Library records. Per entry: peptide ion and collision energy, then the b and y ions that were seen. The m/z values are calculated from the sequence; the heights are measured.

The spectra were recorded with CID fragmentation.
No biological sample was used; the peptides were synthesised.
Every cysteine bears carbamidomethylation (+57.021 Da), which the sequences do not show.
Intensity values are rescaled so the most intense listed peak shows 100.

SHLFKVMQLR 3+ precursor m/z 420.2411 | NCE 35
<pre>
[175.119, 5] y1
[225.098, 48] b2
[243.129, 1] b4++
[274.155, 4] y4++
[288.203, 5] y2
[307.176, 1] b5++
[323.689, 7] y5++
[338.182, 16] b3
[356.711, 10] b6++
[387.736, 17] y6++
[416.262, 5] y3
[461.271, 27] y7++
[485.251, 7] b4
[486.260, 7] b8++
[517.813, 100] y8++
[542.802, 2] b9++
[547.302, 35] y4
[586.342, 2] y9++
[613.346, 6] b5
[646.370, 17] y5
[712.414, 2] b6
[774.465, 4] y6
[843.455, 1] b7
[921.534, 1] y7
[971.513, 1] b8
</pre>

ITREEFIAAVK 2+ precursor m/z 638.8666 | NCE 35
<pre>
[215.139, 1] b2
[246.181, 13] y2
[251.173, 1] y5++
[315.166, 1] b5++
[317.218, 11] y3
[371.240, 2] b3
[388.255, 13] y4
[389.229, 5] y7++
[445.243, 5] b7++
[480.761, 10] b8++
[500.283, 4] b4
[501.340, 8] y5
[516.280, 12] b9++
[531.801, 3] y9++
[565.814, 9] b10++
[582.325, 4] y10++
[629.325, 67] b5
[648.408, 7] y6
[776.394, 13] b6
[777.451, 9] y7
[889.478, 23] b7
[906.493, 9] y8
[960.515, 36] b8
[1031.552, 100] b9
[1062.594, 4] y9
[1130.620, 79] b10
[1163.642, 1] y10
</pre>

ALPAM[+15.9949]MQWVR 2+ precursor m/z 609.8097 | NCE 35
<pre>
[175.119, 1] y1
[185.128, 1] b2
[274.187, 1] y2
[282.181, 1] b3
[353.218, 1] b4
[360.187, 1] y5++
[433.704, 1] y6++
[460.267, 2] y3
[500.254, 1] b5
[517.749, 100] y8++
[574.291, 1] y9++
[588.325, 1] y4
[631.294, 1] b6
[719.366, 1] y5
[759.353, 1] b7
[866.401, 1] y6
[937.438, 1] y7
[945.432, 1] b8
[1034.491, 4] y8
[1044.500, 2] b9
</pre>

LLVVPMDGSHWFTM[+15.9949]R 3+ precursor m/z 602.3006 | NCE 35
<pre>
[175.119, 1] y1
[212.105, 1] y3++
[227.175, 9] b2
[322.154, 1] y2
[326.244, 7] b3
[378.679, 1] y5++
[423.202, 1] y3
[425.312, 5] b4
[447.208, 1] y6++
[519.235, 1] y8++
[522.365, 1] b5
[525.276, 1] b10++
[642.268, 1] y10++
[653.405, 1] b6
[690.795, 32] y11++
[691.850, 27] b12++
[740.329, 27] y12++
[742.374, 1] b13++
[756.350, 1] y5
[768.432, 1] b7
[789.863, 100] y13++
[825.454, 1] b8
[846.405, 3] y14++
[893.409, 1] y6
[912.486, 1] b9
[980.441, 1] y7
[1037.462, 1] y8
[1049.545, 1] b10
[1152.489, 1] y9
</pre>

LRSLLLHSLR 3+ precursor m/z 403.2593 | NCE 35
<pre>
[175.119, 9] y1
[179.116, 1] b3++
[188.121, 1] y3++
[235.658, 1] b4++
[256.651, 76] y4++
[270.192, 2] b2
[288.203, 12] y2
[292.200, 3] b5++
[313.193, 16] y5++
[348.742, 3] b6++
[357.224, 5] b3
[369.735, 1] y6++
[375.235, 100] y3
[417.271, 21] b7++
[426.277, 2] y7++
[460.787, 8] b8++
[469.793, 5] y8++
[470.309, 21] b4
[512.294, 76] y4
[517.329, 2] b9++
[583.393, 64] b5
[625.378, 11] y5
[696.477, 65] b6
[738.462, 1] y6
[833.536, 1] b7
[851.546, 1] y7
[938.578, 1] y8
</pre>

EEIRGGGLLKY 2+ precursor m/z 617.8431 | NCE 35
<pre>
[182.081, 1] y1
[259.092, 1] b2
[293.153, 2] b5++
[297.186, 1] y5++
[310.176, 15] y2
[354.208, 1] y7++
[372.177, 1] b3
[406.717, 1] b8++
[423.260, 3] y3
[432.259, 1] y8++
[463.259, 1] b9++
[488.801, 27] y9++
[527.306, 8] b10++
[528.278, 4] b4
[536.344, 15] y4
[553.322, 6] y10++
[585.299, 1] b5
[593.366, 1] y5
[642.321, 1] b6
[650.387, 1] y6
[699.342, 1] b7
[707.409, 2] y7
[812.426, 21] b8
[863.510, 1] y8
[925.510, 100] b9
[976.594, 1] y9
[1053.605, 5] b10
</pre>

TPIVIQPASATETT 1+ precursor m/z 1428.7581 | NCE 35
<pre>
[411.260, 3] b4
[451.203, 1] y4
[522.241, 2] y5
[524.344, 7] b5
[609.273, 2] y6
[652.403, 23] b6
[680.310, 1] y7
[749.456, 2] b7
[777.362, 100] y8
[820.493, 15] b8
[905.421, 29] y9
[907.525, 9] b9
[978.562, 30] b10
[1018.505, 11] y10
[1079.609, 17] b11
[1117.573, 9] y11
[1208.652, 47] b12
[1230.658, 2] y12
[1309.700, 44] b13
[1327.710, 2] y13
</pre>

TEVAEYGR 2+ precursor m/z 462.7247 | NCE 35
<pre>
[175.119, 1] y1
[231.098, 61] b2
[232.140, 8] y2
[262.627, 1] y4++
[298.145, 1] y5++
[330.166, 25] b3
[347.680, 6] y6++
[395.204, 14] y3
[401.203, 8] b4
[412.201, 1] y7++
[524.246, 18] y4
[530.246, 6] b5
[595.283, 57] y5
[693.309, 2] b6
[694.352, 100] y6
[750.330, 1] b7
[823.394, 1] y7
</pre>

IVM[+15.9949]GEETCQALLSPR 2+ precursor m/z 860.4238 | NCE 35
<pre>
[272.172, 15] y2
[359.204, 88] y3
[360.195, 17] b3
[417.217, 1] b4
[472.288, 30] y4
[472.753, 30] y8++
[523.277, 1] y9++
[546.259, 5] b5
[585.372, 30] y5
[652.319, 1] y11++
[656.409, 15] y6
[675.302, 7] b6
[680.830, 1] y12++
[776.349, 8] b7
[784.468, 10] y7
[803.882, 3] y14++
[936.380, 4] b8
[944.498, 16] y8
[1045.546, 19] y9
[1064.439, 8] b9
[1135.476, 20] b10
[1174.589, 19] y10
[1248.560, 33] b11
[1303.631, 4] y11
[1360.653, 14] y12
[1361.644, 100] b12
[1448.676, 21] b13
[1507.688, 2] y13
[1545.729, 1] b14
</pre>

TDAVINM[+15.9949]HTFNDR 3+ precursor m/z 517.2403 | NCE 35
<pre>
[175.119, 1] y1
[217.082, 12] b2
[276.132, 1] y4++
[288.119, 9] b3
[290.146, 1] y2
[326.656, 1] y5++
[387.187, 9] b4
[395.186, 1] y6++
[404.189, 1] y3
[449.708, 1] b8++
[468.703, 2] y7++
[500.232, 5] b9++
[500.271, 5] b5
[525.725, 10] y8++
[551.257, 1] y4
[573.766, 5] b10++
[582.267, 93] y9++
[614.314, 1] b6
[630.788, 1] b11++
[631.801, 33] y10++
[652.305, 2] y5
[667.320, 100] y11++
[688.301, 1] b12++
[724.833, 8] y12++
[761.350, 1] b7
[789.364, 1] y6
[898.409, 1] b8
[936.399, 1] y7
[1050.442, 1] y8
[1163.526, 1] y9
</pre>

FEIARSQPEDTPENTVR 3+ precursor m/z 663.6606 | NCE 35
<pre>
[245.143, 1] y4++
[274.187, 1] y2
[277.118, 19] b2
[309.174, 1] b5++
[358.190, 21] y6++
[375.235, 1] y3
[390.202, 4] b3
[408.714, 3] y7++
[416.719, 6] b7++
[461.239, 1] b4
[465.246, 2] b8++
[466.228, 1] y8++
[489.278, 5] y4
[529.767, 16] b9++
[530.749, 1] y9++
[579.275, 66] y10++
[587.280, 16] b10++
[617.341, 4] b5
[618.321, 6] y5
[637.804, 59] b11++
[643.305, 3] y11++
[686.821, 4] y12++
[704.373, 2] b6
[715.373, 59] y6
[764.871, 4] y13++
[800.390, 26] y14++
[807.873, 1] b14++
[816.421, 13] y7
[832.431, 51] b7
[856.932, 100] y15++
[858.397, 4] b15++
[907.931, 1] b16++
[921.453, 3] y16++
[929.484, 1] b8
[931.448, 17] y8
[1058.526, 3] b9
[1060.491, 3] y9
[1157.543, 9] y10
[1173.553, 3] b10
[1274.601, 10] b11
</pre>

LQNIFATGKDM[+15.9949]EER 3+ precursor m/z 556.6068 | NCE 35
<pre>
[175.119, 1] y1
[217.106, 1] y3++
[242.150, 17] b2
[290.623, 1] y4++
[304.162, 4] y2
[348.137, 1] y5++
[356.193, 6] b3
[412.184, 1] y6++
[433.204, 1] y3
[469.277, 7] b4
[487.277, 1] b9++
[491.219, 5] y8++
[526.737, 10] y9++
[580.240, 2] y4
[600.272, 31] y10++
[616.345, 1] b5
[618.308, 1] b11++
[656.814, 19] y11++
[682.829, 3] b12++
[687.382, 1] b6
[695.266, 2] y5
[713.835, 100] y12++
[747.351, 1] b13++
[777.865, 17] y13++
[788.430, 1] b7
[823.361, 1] y6
[845.452, 1] b8
[880.383, 1] y7
[973.547, 1] b9
[981.431, 1] y8
[1052.468, 1] y9
[1199.536, 1] y10
[1235.609, 1] b11
[1364.651, 1] b12
</pre>

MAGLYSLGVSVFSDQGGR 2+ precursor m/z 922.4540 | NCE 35
<pre>
[260.106, 1] b3
[289.162, 2] y3
[373.190, 2] b4
[417.220, 8] y4
[476.728, 1] y9++
[532.247, 7] y5
[536.254, 6] b5
[611.315, 1] y12++
[619.279, 23] y6
[623.286, 3] b6
[736.362, 15] y14++
[736.370, 15] b7
[766.348, 54] y7
[793.391, 9] b8
[821.415, 7] y16++
[856.934, 5] y17++
[865.416, 25] y8
[892.460, 29] b9
[952.448, 100] y9
[979.492, 6] b10
[1051.517, 20] y10
[1078.560, 8] b11
[1108.538, 81] y11
[1221.622, 19] y12
[1225.629, 8] b12
[1308.654, 35] y13
[1312.661, 4] b13
[1427.688, 6] b14
[1471.718, 19] y14
[1555.746, 3] b15
[1584.802, 1] y15
[1612.768, 1] b16
[1641.823, 1] y16
[1669.789, 1] b17
[1712.860, 1] y17
</pre>